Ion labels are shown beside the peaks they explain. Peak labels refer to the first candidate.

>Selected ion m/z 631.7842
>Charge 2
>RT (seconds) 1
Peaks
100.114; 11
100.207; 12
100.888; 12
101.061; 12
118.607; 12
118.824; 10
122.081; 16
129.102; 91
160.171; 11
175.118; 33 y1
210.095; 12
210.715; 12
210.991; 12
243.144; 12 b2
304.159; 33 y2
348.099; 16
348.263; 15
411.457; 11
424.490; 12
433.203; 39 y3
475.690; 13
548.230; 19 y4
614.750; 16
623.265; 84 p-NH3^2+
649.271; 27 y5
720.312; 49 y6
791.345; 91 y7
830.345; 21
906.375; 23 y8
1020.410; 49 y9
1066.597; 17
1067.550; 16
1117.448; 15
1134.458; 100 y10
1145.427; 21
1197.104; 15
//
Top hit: KNNDAATDEER
Posterior probability: 99%
Modified residues: none | Elemental formula: C48H79N17O23 | Monoisotopic mass: 1261.5535 Da | Precursor error: +0.3 ppm | Matched intensity: 58% | Bonds covered: 10 of 10 | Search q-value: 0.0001 | Neutral mass: 1261.554 Da

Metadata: The sample is from Marchantia polymorpha. The study compares Marchantia polymorpha knock-down mutants of the FERONIA homolog (Mpfer-1) and the MARIS homolog (Mpmri-1) with wild-type Tak-1 and Tak-2 by transcriptomics and proteomics. It asks how these cell wall integrity components regulate defense and abscisic acid responses. Conditions of this sample: run type: fraction series; material: thallus with rhizoids; pooled conditions: Tak-1, Tak-2, Mpfer-1, Mpmri-1; extract: strong cation exchange fractionation; fraction: SCX fraction 6. The proteins had been digested by trypsin. The instrument in this experiment was Q Exactive Plus; ions were fragmented by HCD.